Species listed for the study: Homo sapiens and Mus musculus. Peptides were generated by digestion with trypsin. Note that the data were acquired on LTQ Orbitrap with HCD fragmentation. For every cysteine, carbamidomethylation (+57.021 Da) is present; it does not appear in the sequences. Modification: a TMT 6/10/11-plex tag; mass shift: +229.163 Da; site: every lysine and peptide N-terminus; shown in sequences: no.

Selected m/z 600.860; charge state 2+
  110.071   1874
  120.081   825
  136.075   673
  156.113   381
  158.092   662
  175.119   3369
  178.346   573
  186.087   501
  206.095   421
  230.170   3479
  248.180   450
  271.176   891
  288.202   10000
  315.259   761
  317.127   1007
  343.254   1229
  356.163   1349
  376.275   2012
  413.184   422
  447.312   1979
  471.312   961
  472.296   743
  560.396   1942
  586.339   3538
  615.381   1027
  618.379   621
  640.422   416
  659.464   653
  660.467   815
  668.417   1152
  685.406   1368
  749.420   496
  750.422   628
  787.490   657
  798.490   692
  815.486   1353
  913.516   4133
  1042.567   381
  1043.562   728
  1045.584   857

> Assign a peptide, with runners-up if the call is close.
LQDVLDLR (fairly confident)

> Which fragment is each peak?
{"y1": 175.119, "y2": 288.202, "y5": 615.381, "b1": 343.254, "b2": 471.312, "b3": 586.339, "b4": 685.406, "b5": 798.490, "b6": 913.516, "y1-NH3": 158.092, "y2-NH3": 271.176, "a1": 315.259, "intact tag": 230.170}

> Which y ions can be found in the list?
y1, y2 and y5.